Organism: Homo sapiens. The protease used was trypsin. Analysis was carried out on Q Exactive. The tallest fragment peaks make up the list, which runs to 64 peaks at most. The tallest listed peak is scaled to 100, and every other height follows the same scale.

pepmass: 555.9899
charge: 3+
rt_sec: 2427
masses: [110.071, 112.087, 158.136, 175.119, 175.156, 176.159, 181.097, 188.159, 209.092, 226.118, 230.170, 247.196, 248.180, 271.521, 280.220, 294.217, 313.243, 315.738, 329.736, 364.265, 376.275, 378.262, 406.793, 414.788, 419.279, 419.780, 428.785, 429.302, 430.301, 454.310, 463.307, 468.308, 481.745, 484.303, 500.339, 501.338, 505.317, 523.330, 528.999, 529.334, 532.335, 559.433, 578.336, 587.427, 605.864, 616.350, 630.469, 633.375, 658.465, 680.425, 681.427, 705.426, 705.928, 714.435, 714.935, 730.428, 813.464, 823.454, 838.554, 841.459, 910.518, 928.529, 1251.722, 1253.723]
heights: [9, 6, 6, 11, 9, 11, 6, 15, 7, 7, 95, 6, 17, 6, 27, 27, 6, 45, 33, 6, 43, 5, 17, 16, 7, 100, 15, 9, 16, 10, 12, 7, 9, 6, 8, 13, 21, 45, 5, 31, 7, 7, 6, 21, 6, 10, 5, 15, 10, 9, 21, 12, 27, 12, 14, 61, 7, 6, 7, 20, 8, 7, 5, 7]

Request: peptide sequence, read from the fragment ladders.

Neutral precursor mass: 1664.948 Da, from m/z 555.9899 at charge 3+.

From a start of water plus a proton (19.018), the y ions read from the C-terminal end:
y1 376.275: +357.257 = K(+229.16)
y2 505.317: +129.042 = E
y3 633.375: +128.058 = Q
y4 730.428: +97.053 = P
From the last y ion up to MH+: 935.53 = an unassigned stretch

The b series goes from the N-terminus, and its starting value is a proton (1.007):
b1 587.427: +586.420 = K(+229.16) with the terminal +229.16
b2 658.465: +71.038 = A

Joining the ladders at b 658.465 and y 730.428: 278.07 = a gap that fits M + M(+15.99) (order open)

These steps get as far as [TMT6plex]-K[TMT6plex]A{278.07}PQEK[TMT6plex], leaving the gaps open.

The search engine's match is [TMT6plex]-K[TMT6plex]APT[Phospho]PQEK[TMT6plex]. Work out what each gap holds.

Gap 278.07 -> PT[Phospho] (278.067)
Calculated mass 1664.947 Da; observed 1664.948 Da.

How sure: 0.99
Assigned peaks: b4-H3PO4^2+ (419.780), tag ion (230.170), y4 (730.428), p-H3PO4^3+ (523.330), y1 (376.275), b2^2+ (329.736), b1^2+ (294.217), y2 (505.317), b1 (587.427), y3 (633.375), b2 (658.465), y3-NH3 (616.350), y6-H3PO4 (910.518), int PQ (226.118), y5-H3PO4 (813.464), b6-H3PO4^2+ (532.335), b5-H3PO4^2+ (468.308), b4-H3PO4 (838.554), a1 (559.433), a2 (630.469), b3^2+ (378.262)